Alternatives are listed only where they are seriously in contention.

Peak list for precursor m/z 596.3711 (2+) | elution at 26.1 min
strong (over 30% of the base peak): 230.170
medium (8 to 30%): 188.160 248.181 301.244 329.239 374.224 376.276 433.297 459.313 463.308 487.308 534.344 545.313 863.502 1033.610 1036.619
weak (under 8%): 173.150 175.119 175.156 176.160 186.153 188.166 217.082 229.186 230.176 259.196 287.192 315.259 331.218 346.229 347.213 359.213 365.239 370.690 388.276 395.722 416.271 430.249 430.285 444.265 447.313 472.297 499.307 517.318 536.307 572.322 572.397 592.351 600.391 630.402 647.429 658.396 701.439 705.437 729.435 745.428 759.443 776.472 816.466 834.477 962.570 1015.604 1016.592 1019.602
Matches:
1. [TMT6plex]-VSELTGK[TMT6plex] (prob. 98%)
PTMs: a TMT 6/10/11-plex tag on the N-terminus and a TMT 6/10/11-plex tag on K7 | Chemical formula: C47[13C]8H96N10[15N]2O16 | Measured neutral mass: 1190.728 Da | Residues whose order the peaks leave open: none
Annotated peaks: cleaved tag (230.170), b3 (545.313), y1 (376.276), a1 (301.244), b1 (329.239), y2 (433.297), y3 (534.344), y6 (863.502), a3 (517.318), b2 (416.271), b4 (658.396), y4 (647.429), a2 (388.276), y4-17 (630.402), b5 (759.443), y5 (776.472), b6 (816.466)

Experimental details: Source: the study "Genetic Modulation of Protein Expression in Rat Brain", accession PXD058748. Sample: Rattus norvegicus. The peptides come from proteins digested with trypsin. Instrument: Orbitrap Fusion (fragmentation by HCD).